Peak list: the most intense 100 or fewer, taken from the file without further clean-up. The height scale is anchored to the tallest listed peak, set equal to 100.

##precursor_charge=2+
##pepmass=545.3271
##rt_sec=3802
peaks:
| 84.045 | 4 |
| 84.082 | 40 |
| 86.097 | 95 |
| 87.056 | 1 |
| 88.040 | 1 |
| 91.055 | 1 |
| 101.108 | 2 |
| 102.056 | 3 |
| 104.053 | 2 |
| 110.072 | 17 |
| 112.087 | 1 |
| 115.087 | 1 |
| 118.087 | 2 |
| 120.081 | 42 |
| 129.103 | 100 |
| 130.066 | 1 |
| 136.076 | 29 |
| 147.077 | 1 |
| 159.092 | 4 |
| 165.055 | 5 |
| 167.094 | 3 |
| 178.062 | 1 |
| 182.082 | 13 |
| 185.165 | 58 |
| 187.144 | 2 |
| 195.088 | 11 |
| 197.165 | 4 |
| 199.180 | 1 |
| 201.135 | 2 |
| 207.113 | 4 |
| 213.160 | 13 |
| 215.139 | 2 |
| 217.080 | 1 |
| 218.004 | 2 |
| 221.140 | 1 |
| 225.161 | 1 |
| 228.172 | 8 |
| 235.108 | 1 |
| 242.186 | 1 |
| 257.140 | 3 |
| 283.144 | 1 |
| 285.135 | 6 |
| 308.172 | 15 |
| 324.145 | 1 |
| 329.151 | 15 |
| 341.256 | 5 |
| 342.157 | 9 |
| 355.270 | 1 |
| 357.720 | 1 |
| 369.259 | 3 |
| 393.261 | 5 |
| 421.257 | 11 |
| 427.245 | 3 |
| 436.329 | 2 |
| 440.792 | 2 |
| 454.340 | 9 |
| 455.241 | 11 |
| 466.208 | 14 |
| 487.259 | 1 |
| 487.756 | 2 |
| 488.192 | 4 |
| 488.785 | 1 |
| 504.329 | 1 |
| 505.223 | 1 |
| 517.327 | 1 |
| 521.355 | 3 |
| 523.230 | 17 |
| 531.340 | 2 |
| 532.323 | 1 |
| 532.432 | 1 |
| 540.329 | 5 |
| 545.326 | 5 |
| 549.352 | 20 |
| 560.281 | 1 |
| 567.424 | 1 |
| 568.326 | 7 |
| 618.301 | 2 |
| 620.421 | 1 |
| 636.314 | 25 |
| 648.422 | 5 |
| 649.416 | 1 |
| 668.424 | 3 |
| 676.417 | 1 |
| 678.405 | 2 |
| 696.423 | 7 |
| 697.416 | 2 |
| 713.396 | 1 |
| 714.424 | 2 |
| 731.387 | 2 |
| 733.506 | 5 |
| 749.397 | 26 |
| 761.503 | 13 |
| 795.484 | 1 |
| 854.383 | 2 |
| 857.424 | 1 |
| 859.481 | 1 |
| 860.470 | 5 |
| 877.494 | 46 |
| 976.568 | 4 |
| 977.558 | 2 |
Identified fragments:
  182.082 y1 +Y
  329.151 y2 +F
  466.208 y3 +H
  523.230 y4 +G
  636.314 y5 +I
  749.397 y6 +I
  877.494 y7 +K
  976.568 y8 +V
  488.785 y8^2
  213.160 b2 +IV
  341.256 b3 +K
  454.340 b4 +I
  567.424 b5 +I
  761.503 b7 +GH
  505.223 y4-H2O
  860.470 y7-NH3
  436.329 b4-H2O
  185.165 a2
  733.506 a7
  545.326 precursor^2
  167.094 int. GH-CO
  195.088 int. GH
  228.172 int. VK
  242.186 int. KI
  257.140 int. HF-CO
  285.135 int. HF
  308.172 int. IGH
  342.157 int. GHF
  355.270 int. KII
  421.257 int. IIGH
  455.241 int. IGHF
  84.082 immonium K-NH3
  86.097 immonium L/I
  101.108 immonium K
  110.072 immonium H
  120.081 immonium F
  136.076 immonium Y
Proposed peptide: IVKIIGHFY
Certainty: near certain
Mods: none
Elemental formula: C55H84N12O11
Share of listed intensity explained: 70%
Bond coverage: 8 of 8
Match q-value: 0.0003
Protein match: Insulin-like growth factor 2 mRNA-binding protein 1 (IGF2BP1, Q9NZI8)
Residues: 536-544
Taxon: Homo sapiens
Neutral mass: 1088.640 Da

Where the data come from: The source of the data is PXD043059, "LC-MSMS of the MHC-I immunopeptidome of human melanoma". Species: Homo sapiens. Experimental condition: extract: MHC class I immunoprecipitated peptides. Protease treatment was omitted before the peptides were measured. Tandem mass spectra were obtained on orbitrap.